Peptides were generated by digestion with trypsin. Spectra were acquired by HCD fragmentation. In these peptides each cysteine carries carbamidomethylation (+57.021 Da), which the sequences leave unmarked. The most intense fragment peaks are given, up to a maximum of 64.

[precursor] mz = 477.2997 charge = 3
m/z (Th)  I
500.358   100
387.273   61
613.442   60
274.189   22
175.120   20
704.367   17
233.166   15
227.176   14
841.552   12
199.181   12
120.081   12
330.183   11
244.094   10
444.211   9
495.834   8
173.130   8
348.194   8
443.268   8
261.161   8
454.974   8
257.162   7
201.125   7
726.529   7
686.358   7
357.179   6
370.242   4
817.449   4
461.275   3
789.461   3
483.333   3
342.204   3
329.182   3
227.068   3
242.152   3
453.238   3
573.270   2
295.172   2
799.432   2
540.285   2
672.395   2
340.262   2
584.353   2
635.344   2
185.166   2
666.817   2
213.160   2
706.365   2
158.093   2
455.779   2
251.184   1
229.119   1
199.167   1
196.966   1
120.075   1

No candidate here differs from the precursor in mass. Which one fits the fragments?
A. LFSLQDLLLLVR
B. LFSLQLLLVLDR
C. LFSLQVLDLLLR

LFSLQDLLLLVR, option A. Match counts for b and y ions: 12 for A, 5 for B and 5 for C.

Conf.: 0.99
Ions assigned:
120.081	F immonium
158.093	y1-17
173.130	internal SL-28
175.120	y1
185.166	internal LV-28
199.181	internal LL-28
201.125	internal SL
213.160	internal LV
227.176	internal LL
229.119	internal DL
233.166	a2
242.152	internal LQ
244.094	internal QD
257.162	y2-17
261.161	b2
274.189	y2
329.182	internal SLQ
330.183	b3-18
340.262	internal LLL
342.204	internal DLL
348.194	b3
357.179	internal LQD
370.242	y3-17
387.273	y3
443.268	b4-18
444.211	internal SLQD
461.275	b4
483.333	y4-17
500.358	y4
613.442	y5
686.358	b6-18
704.367	b6
726.529	y6
799.432	b7-18
817.449	b7
841.552	y7